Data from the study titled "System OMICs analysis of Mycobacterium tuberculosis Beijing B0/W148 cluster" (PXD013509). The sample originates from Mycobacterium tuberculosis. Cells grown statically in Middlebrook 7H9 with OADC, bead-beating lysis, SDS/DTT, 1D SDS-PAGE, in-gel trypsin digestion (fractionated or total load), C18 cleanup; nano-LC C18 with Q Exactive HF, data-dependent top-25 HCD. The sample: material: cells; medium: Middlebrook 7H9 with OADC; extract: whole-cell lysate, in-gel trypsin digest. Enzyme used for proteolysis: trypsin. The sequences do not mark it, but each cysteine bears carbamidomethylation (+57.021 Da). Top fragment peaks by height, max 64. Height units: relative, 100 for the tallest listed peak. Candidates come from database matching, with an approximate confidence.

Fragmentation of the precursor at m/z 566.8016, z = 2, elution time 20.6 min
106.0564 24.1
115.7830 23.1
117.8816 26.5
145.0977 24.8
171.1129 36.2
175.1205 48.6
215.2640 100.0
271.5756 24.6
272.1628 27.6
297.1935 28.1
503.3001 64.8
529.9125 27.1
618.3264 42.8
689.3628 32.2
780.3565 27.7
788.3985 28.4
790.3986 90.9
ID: LGTATADLSQR
Est. probability: 99%
Elemental formula: C46H81N15O18
Intensity explained: 37%
Cleavages seen: 6 of 10
Residues whose order the peaks leave open: L1-G2, A4-T5, L8-Q10
Ion assignments: 175.1205 is y1, 503.3001 is y4, 618.3264 is y5, 689.3628 is y6, 171.1129 is b2, 272.1628 is b3